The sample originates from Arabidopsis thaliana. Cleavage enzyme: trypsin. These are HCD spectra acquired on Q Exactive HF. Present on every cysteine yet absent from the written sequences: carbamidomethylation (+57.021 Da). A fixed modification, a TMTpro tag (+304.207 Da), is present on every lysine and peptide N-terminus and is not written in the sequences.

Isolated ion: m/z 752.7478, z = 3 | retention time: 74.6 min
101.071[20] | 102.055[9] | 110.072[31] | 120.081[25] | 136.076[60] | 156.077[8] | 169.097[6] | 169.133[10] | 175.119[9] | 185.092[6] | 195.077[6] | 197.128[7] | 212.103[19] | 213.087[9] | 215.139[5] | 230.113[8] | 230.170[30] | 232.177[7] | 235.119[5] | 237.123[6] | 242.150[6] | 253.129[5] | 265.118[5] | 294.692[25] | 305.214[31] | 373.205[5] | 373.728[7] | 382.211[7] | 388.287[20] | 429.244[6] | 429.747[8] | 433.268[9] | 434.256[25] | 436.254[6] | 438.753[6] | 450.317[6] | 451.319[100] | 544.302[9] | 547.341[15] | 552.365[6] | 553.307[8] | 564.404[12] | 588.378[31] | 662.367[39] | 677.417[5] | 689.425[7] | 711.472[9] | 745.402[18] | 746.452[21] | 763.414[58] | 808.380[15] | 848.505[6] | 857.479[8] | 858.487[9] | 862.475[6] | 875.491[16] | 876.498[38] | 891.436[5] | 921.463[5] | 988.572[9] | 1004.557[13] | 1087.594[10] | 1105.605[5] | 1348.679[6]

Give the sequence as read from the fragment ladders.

The precursor at m/z 752.7478, charge 3+, has a neutral mass of 2255.222 Da.

The y ladder begins at 19.018 (water plus a proton) and is read from the C-terminus:
y1 451.319: +432.301 = K(+304.21)
y2 588.378: +137.059 = H
y3 689.425: +101.047 = T
y4 746.452: +57.027 = G
y5 875.491: +129.039 = E
y6 988.572: +113.081 = L/I
Last y -> MH+ (whole peptide): 1267.66 = residues left unassigned

b series, reading in from the N-terminus, initial value a proton (1.007):
b1 434.256: +433.249 = E with the terminal +304.21
b2 547.341: +113.085 = L/I
b3 662.367: +115.026 = D
b4 763.414: +101.047 = T
b5 876.498: +113.084 = L/I
b6 1004.557: +128.059 = Q
b7 1105.605: +101.048 = T

Given the precursor mass, the b ion at 1105.605 and the y ion at 988.572 break bonds that are 163.06 apart: Y

The matched peptide is EIDTLQTYLEGTHK, calculated mass 2255.229 Da. Note that the steps do not separate L from I.

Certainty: secure
Peak identities: imm(Q) (101.071), imm(E) (102.055), imm(H) (110.072), imm(Y) (136.076), int(TL-H2O) (197.128), int(QT-H2O) (212.103), int(TL) (215.139), int(QT) (230.113), int(TY-CO) (237.123), int(LQ) (242.150), int(TY) (265.118), y2(2+) (294.692), tag ion (305.214), y4(2+) (373.728), y5-H2O(2+) (429.244), b1 (434.256), y1 (451.319), b2 (547.341), y2 (588.378), b3 (662.367), y3 (689.425), b4-H2O (745.402), y4 (746.452), b4 (763.414), a5 (848.505), y5-H2O (857.479), b5-H2O (858.487), y5 (875.491), b5 (876.498), y6 (988.572), b6 (1004.557), b7-H2O (1087.594), b7 (1105.605)